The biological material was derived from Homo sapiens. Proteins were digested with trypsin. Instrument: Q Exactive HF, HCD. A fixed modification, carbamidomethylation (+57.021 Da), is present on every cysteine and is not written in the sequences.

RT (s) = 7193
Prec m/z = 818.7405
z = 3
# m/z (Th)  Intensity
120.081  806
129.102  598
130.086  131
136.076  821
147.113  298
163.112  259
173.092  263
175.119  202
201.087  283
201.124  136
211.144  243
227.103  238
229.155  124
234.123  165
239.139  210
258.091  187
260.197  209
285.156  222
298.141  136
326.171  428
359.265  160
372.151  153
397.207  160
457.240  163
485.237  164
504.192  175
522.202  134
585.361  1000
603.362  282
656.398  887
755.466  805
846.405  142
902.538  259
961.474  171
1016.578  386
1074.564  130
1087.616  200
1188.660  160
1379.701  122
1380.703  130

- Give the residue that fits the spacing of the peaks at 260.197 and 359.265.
  The difference is 99.068, which corresponds to valine (V), residue mass 99.068.

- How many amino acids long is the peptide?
  22 residues.

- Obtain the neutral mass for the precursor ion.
  By the relation M = (m/z − 1.00728) × 3, M is 2453.200 Da.

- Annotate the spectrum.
  147.113 y1, 260.197 y2, 359.265 y3, 585.361 y5, 656.398 y6, 755.466 y7, 902.538 y8, 1016.578 y9, 1087.616 y10, 1188.660 y11, 201.087 b2, 372.151 b4, 485.237 b5, 846.405 b8, 129.102 y1-H2O, 130.086 y1-NH3, 173.092 a2, 457.240 a5, 227.103 PE internal, 258.091 PC internal, 285.156 NGL internal, 298.141 APE internal, 326.171 PEV internal, 397.207 VAPE internal, 522.202 TPCY internal, 120.081 imm(F), 136.076 imm(Y)

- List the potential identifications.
  AENGLLM[Oxidation]TPCYTANFVAPEVLK, probability 0.99

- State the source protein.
  Ribosomal protein S6 kinase alpha-1 (RPS6KA1, Q15418), residues 566 to 587 (other genes whose proteins hold it: 1).

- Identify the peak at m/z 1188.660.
  The m/z 1188.660 peak is y11, meaning the last 11 residues (TANFVAPEVLK), charge 1+.

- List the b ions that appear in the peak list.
  b2, b4, b5 and b8.